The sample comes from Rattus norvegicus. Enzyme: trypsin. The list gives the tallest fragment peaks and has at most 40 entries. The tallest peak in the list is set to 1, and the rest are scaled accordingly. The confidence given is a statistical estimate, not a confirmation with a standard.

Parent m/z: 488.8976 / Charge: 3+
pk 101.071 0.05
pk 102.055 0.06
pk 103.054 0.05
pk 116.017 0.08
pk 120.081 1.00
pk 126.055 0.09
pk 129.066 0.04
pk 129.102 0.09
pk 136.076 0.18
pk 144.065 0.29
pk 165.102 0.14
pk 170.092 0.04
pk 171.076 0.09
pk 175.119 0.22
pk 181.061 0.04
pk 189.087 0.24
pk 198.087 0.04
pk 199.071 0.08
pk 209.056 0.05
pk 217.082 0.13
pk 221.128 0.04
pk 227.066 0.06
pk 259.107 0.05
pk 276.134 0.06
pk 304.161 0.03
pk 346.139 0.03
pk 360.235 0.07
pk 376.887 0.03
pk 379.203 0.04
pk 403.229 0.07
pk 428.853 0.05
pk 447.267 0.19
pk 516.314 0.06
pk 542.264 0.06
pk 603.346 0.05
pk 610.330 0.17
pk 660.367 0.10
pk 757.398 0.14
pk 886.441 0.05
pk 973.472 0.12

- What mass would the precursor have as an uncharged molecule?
  Mass (neutral) 1463.671 Da, computed as (m/z − 1.00728) × 3.

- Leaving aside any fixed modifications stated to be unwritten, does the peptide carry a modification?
  No, nothing to report.

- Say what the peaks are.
  175.119 = y1+, 360.235 = y3+, 447.267 = y4+, 610.330 = y5+, 757.398 = y6+, 379.203 = y6++, 886.441 = y7+, 973.472 = y8+, 217.082 = b2+, 542.264 = y9-H2O++, 199.071 = b2-H2O+, 346.139 = b3-H2O+, 189.087 = a2+, 276.134 = int(FQ), 101.071 = imm. Q, 102.055 = imm. E, 120.081 = imm. F, 136.076 = imm. Y

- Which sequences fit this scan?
  DTFQSEFYSGKR, 99%

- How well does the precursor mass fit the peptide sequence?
  By calculation the m/z is 488.8966, which means an error of +2.0 ppm.

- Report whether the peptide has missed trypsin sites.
  1: after K11.